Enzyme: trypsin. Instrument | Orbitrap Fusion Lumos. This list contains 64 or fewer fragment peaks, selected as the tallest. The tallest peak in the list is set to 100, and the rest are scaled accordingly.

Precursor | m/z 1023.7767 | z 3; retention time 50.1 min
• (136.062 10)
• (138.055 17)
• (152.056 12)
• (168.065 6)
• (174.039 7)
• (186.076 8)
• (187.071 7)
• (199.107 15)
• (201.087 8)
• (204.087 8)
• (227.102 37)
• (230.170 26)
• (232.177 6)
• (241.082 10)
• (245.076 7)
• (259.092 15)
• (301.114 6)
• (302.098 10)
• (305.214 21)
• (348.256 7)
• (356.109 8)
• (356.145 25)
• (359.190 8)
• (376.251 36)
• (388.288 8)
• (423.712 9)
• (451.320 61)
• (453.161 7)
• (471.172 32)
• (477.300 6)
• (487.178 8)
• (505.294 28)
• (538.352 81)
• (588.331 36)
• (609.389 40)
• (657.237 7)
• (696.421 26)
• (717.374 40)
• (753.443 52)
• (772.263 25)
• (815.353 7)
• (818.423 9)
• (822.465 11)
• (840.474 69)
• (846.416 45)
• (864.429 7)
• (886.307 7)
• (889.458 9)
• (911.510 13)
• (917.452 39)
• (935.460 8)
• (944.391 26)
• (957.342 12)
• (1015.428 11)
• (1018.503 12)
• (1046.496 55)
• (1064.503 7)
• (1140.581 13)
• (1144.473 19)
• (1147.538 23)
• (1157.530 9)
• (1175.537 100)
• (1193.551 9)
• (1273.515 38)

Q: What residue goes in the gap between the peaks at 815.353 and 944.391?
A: The gap equals 129.038 and corresponds to glutamate (E), which has a residue mass of 129.043.

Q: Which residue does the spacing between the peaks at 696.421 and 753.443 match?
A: Observed difference: 57.022. Matching residue: glycine (G). Residue mass: 57.021.

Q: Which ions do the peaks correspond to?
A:
mz,ion
451.320,y1
538.352,y2
609.389,y3
696.421,y4
753.443,y5
840.474,y6
911.510,y7
1140.581,y9
376.251,b1
505.294,b2
815.353,b4
944.391,b5
1015.428,b6
1144.473,b7
1273.515,b8
822.465,y6-H2O
588.331,b3-H3PO4
717.374,b4-H3PO4
846.416,b5-H3PO4
917.452,b6-H3PO4
1046.496,b7-H3PO4
1175.537,b8-H3PO4
348.256,a1
477.300,a2
187.071,int. GE
199.107,int. EP-CO
201.087,int. EA
227.102,int. EP
241.082,int. EE-H2O
245.076,int. ED
259.092,int. EE
301.114,int. DNA
302.098,int. EDG
356.145,int. EEP
471.172,int. PEED
657.237,int. PEEDGE
305.214,cleaved tag

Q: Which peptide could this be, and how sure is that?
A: (tmtpro)-AET(ph)EEAEEPEEDGEDNASGSASK(tmtpro)
Match confidence: 99%

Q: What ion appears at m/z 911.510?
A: mz=911.510; ion=y7; description=the last 7 residues (ASGSASK), charge 1+

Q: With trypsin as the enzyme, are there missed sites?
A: Zero.